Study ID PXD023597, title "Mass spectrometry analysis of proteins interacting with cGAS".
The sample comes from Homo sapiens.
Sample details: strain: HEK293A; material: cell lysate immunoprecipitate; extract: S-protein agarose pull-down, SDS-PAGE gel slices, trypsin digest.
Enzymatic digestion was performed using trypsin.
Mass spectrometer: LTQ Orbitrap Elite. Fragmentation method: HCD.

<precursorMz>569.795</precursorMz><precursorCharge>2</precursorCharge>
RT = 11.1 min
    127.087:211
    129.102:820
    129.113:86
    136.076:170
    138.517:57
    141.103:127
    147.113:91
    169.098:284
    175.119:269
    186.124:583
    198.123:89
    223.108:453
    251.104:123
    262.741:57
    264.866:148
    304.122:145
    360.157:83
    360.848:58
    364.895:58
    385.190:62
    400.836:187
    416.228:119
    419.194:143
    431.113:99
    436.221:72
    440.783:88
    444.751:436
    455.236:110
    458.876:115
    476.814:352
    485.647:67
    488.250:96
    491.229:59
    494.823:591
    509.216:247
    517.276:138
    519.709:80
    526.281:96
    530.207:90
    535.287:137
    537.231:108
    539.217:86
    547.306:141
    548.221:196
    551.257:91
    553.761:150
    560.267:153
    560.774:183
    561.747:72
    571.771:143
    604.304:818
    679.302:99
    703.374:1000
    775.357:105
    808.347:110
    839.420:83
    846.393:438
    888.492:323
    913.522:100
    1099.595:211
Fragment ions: y1 +R 175.119, y4 +SGP 416.228, y5 +T 517.276, y6 +S 604.304, y7 +V 703.374, y8 +K[Carbamidomethyl] 888.492, y8^2 444.751, y9^2 +Y 526.281, b2 +SY 251.104, b3 +K[Carbamidomethyl] 436.221, b4 +V 535.287, b3-17 419.194, a2 223.108, imm(R) 129.113, imm(Y) 136.076
Peptide matches:
1. SYK[Carbamidomethyl]VSTSGPR (0.90)
Mods: carbamidomethylation on K3 | Calculated monoisotopic mass: 1137.5778 Da | Share of listed intensity explained: 37% | Backbone bonds with an ion: 7 of 9 | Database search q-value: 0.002 | Protein match: Keratin, type II cytoskeletal 8 (KRT8, P05787) | Protein positions: 9-18 | Observed mass: 1137.575 Da